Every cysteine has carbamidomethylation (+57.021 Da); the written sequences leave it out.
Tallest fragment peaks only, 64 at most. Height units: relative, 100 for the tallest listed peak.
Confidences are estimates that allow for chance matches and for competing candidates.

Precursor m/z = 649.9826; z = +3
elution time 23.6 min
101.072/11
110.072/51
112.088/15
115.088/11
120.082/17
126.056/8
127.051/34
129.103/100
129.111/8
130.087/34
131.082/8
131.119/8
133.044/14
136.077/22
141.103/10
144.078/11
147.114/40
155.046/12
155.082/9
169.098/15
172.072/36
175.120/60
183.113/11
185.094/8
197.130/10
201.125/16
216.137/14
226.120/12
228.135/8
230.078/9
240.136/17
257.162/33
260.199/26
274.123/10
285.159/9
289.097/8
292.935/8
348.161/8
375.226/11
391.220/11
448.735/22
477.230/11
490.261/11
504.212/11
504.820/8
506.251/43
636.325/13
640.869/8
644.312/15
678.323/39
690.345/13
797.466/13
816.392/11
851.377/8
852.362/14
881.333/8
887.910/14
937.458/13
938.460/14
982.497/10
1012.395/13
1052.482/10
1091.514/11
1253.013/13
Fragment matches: {"175.120": "y1", "678.323": "y6", "937.458": "y8", "1052.482": "y9", "391.220": "b6^2+", "448.735": "b7^2+", "506.251": "b8^2+", "887.910": "y15-NH3^2+", "644.312": "precursor-NH3^3+", "504.212": "int. PGSFD", "112.088": "immonium R-NH3", "120.082": "immonium F", "938.460": "y8 isotope"}
Shortlist:
  RELRPEDDMKPGSFDR	90%
Calculated mass: 1946.9269 Da
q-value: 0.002
Measured neutral mass: 1946.926 Da
Order not shown by the fragments: R1-E6, M9-K10, P11-D15

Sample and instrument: Conditions of this sample: organism: Plasmodium falciparum; strain: 3D7; material: purified recombinant protein; extract: in-solution trypsin/Lys-C digest. Digestion: trypsin. The instrument used was Q Exactive.